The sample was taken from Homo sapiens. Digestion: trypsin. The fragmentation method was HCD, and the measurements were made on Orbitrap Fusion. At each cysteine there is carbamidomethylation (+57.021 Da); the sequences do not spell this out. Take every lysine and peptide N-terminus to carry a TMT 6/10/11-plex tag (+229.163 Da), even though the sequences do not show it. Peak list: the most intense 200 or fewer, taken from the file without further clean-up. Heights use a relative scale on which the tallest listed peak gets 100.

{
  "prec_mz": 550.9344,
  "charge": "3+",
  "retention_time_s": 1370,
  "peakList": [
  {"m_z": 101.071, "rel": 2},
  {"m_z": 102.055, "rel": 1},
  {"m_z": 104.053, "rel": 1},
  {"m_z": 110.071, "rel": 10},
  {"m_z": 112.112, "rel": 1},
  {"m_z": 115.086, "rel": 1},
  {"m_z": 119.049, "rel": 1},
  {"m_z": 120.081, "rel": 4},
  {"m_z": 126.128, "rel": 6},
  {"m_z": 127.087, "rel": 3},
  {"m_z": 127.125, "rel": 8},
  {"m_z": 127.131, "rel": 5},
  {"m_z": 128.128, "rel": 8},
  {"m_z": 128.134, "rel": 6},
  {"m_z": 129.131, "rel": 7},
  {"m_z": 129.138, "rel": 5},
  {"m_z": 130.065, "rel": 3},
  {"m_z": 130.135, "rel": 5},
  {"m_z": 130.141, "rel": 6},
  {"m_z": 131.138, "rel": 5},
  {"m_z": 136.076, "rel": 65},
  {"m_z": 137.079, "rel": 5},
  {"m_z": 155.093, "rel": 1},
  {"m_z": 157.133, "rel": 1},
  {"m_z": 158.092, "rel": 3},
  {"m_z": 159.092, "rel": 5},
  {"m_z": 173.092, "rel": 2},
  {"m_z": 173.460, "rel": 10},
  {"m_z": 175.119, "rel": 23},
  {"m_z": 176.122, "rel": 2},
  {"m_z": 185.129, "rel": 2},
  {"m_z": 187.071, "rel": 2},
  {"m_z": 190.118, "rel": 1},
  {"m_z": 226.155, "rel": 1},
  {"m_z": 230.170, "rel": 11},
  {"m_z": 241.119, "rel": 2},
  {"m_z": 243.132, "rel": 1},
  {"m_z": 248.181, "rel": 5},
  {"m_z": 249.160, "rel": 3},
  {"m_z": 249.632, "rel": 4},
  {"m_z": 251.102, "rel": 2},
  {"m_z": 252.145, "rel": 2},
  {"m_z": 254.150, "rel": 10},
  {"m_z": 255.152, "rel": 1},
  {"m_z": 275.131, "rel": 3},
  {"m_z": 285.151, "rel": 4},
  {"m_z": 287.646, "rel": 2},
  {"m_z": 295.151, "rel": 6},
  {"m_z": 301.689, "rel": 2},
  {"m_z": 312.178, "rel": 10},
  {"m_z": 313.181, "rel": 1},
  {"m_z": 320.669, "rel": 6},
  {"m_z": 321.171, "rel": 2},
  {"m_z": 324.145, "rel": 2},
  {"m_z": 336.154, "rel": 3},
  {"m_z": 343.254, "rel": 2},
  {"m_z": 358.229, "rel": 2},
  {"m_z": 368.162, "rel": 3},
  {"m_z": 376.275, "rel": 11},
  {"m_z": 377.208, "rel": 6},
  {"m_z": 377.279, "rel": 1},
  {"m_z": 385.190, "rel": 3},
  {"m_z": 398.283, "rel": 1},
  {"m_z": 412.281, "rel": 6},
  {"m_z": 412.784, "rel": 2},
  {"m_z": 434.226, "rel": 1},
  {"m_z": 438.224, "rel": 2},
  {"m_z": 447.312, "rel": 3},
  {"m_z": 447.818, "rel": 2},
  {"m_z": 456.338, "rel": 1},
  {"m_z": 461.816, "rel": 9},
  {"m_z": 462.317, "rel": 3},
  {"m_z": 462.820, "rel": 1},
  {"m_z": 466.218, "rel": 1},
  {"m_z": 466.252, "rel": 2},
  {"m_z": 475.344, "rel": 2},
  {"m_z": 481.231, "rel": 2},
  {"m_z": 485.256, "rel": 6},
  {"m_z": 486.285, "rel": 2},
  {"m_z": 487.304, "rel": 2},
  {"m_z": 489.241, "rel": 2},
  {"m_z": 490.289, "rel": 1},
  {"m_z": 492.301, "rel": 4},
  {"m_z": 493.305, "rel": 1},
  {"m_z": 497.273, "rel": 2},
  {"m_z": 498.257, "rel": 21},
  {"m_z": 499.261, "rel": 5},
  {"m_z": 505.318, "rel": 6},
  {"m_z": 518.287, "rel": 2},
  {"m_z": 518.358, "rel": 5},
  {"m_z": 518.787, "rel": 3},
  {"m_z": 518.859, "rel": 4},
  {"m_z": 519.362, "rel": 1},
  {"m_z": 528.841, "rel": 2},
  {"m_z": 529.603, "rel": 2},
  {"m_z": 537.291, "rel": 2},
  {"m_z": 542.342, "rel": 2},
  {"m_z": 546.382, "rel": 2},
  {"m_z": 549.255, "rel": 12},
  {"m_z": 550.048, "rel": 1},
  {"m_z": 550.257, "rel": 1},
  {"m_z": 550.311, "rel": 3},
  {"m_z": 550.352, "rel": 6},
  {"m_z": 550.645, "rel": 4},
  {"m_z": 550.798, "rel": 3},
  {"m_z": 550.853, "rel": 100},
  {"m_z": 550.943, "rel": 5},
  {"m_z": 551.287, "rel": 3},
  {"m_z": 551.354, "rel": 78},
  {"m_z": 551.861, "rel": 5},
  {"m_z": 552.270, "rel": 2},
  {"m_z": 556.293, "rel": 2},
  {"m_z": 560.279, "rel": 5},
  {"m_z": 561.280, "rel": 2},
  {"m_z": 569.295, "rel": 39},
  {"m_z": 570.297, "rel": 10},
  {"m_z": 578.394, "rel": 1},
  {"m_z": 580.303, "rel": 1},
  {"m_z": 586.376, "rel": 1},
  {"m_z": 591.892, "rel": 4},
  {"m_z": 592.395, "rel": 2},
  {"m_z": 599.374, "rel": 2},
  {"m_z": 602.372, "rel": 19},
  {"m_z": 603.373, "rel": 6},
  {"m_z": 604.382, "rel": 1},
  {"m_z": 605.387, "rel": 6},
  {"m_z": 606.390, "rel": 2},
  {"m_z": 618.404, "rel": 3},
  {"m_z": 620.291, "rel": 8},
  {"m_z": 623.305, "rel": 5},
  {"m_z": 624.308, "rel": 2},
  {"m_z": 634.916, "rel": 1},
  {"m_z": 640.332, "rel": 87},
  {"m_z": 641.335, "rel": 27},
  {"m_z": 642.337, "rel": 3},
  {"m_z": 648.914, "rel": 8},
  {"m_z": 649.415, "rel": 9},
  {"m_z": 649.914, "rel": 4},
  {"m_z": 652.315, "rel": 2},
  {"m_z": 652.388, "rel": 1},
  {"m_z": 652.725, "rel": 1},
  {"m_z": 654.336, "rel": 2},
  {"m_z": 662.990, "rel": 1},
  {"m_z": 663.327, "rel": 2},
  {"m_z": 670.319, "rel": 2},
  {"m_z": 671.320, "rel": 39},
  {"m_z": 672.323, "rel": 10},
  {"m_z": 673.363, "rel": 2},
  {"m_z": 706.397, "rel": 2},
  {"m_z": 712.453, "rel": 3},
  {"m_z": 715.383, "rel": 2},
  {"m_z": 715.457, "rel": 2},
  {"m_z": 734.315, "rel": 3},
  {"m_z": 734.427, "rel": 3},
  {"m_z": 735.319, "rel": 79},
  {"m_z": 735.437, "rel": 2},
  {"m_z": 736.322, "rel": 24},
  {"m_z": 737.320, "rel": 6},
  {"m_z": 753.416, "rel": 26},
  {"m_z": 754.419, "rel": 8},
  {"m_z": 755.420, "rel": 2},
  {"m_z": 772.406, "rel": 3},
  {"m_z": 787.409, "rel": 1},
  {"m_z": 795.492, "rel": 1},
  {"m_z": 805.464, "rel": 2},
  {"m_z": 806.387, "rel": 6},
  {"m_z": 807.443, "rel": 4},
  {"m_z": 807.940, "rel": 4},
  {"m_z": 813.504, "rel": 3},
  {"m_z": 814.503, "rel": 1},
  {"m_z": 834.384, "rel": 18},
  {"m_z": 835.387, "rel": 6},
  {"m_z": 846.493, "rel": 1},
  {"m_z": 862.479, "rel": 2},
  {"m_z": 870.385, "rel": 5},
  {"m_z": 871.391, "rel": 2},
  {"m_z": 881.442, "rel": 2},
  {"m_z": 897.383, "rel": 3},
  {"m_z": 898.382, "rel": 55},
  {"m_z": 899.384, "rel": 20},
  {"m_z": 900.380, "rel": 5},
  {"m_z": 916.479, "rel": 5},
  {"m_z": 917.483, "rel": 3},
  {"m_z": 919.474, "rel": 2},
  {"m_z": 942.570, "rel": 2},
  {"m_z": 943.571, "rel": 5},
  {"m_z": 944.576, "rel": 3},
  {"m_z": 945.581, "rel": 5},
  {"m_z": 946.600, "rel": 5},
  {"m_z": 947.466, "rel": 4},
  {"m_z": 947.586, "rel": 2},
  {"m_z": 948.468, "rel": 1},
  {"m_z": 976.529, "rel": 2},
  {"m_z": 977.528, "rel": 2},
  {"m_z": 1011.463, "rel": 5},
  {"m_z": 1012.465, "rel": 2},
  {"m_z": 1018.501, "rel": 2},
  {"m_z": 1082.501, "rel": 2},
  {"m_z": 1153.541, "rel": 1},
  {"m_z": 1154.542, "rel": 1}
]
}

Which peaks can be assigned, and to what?
104.05 → immonium M
110.07 → immonium H
126.13 → tag reporter
127.13 → tag reporter
127.13 → tag reporter
128.13 → tag reporter
128.13 → tag reporter
129.13 → tag reporter
129.14 → tag reporter
130.14 → tag reporter
130.14 → tag reporter
131.14 → tag reporter
136.08 → immonium Y
137.08 → immonium Y M+1
157.13 → internal-LA-CO
158.09 → y1-NH3
159.09 → immonium W
175.12 → y1
176.12 → y1 M+1
185.13 → internal-LA
187.07 → internal-DA
230.17 → intact tag
241.12 → y3-NH3(2+)
249.63 → y3(2+)
285.15 → y4(2+)
295.15 → y2-NH3
312.18 → y2
313.18 → y2 M+1
320.67 → y5(2+)
321.17 → y5(2+) M+1
324.15 → internal-WH
377.21 → b1
434.23 → b2
466.22 → internal-AAWH
481.23 → y3-NH3
485.26 → b3-CH4SO
498.26 → y3
499.26 → y3 M+1
529.60 → parent-CH4SO(3+)
549.26 → b3
550.26 → b3 M+1
551.29 → y4-H2O
556.29 → b4-CH4SO
569.30 → y4
570.30 → y4 M+1
620.29 → b4
623.31 → y5-NH3
624.31 → y5-NH3 M+1
640.33 → y5
641.34 → y5 M+1
642.34 → y5 M+2
671.32 → b5-CH4SO
672.32 → b5-CH4SO M+1
735.32 → b5
736.32 → b5 M+1
737.32 → b5 M+2
753.42 → y6
754.42 → y6 M+1
755.42 → y6 M+2
834.38 → b6-CH4SO
835.39 → b6-CH4SO M+1
870.39 → a6
871.39 → a6 M+1
898.38 → b6
899.38 → b6 M+1
916.48 → y7
917.48 → y7 M+1
947.47 → b7-CH4SO
948.47 → b7-CH4SO M+1
1011.46 → b7
1012.47 → b7 M+1
1018.50 → b8-CH4SO
1082.50 → b8
1153.54 → b9
1154.54 → b9 M+1

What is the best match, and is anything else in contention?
{"M[Oxidation]GDADYLAAWHR": "very high, 99%"}

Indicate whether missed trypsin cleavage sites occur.
No, none.

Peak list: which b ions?
b1, b2, b3, b4, b5, b6, b7, b8 and b9.

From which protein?
Protein deacetylase HDAC6 (HDAC6, Q9UBN7), residues 710 to 721.